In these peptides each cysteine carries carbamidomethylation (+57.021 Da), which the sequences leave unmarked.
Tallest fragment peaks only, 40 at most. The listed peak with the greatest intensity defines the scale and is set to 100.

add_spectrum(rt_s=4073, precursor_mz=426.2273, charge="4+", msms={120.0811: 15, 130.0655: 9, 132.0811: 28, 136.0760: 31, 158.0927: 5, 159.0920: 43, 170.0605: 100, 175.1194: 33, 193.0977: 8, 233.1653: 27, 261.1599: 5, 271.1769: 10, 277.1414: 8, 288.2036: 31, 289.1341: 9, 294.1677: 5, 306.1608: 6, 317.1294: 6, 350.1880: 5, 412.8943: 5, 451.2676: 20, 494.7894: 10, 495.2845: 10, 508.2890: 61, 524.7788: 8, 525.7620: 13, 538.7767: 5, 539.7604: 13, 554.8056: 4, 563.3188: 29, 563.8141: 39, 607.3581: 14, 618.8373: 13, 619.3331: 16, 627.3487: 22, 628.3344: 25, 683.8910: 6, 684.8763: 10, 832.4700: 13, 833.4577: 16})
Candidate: WFLQ[Deamidated]HRPQ[Deamidated]VGYIR
Estimated probability: 0.95
Theoretical neutral mass: 1700.8787 Da
Error: +0.8 ppm
Explained intensity: 57%
Backbone bonds with an ion: 10 of 12
Peak labels: [(175.12, "y1"), (288.20, "y2"), (451.27, "y3"), (508.29, "y4"), (607.36, "y5"), (833.46, "y7"), (495.28, "y8^2"), (563.81, "y9^2"), (628.33, "y10^2"), (684.88, "y11^2"), (158.09, "y1-NH3"), (271.18, "y2-NH3"), (539.76, "b8-NH3^2"), (306.16, "a2"), (233.17, "internal FL-CO"), (261.16, "internal FL"), (294.17, "internal HR"), (120.08, "imm. F"), (136.08, "imm. Y"), (159.09, "imm. W")]

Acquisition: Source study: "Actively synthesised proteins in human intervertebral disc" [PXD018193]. Derived from Homo sapiens. Recorded for this sample: material: nucleus pulposus; treatment: ex vivo explant culture with heavy arginine and lysine in hypoxia (1% oxygen); time: 7 days; medium: arginine- and lysine-free alpha-MEM with 10% dialysed FBS, Arg6 and Lys4. Proteins were cut into peptides with trypsin. The spectra come from Orbitrap Fusion Lumos, and fragmentation was by HCD.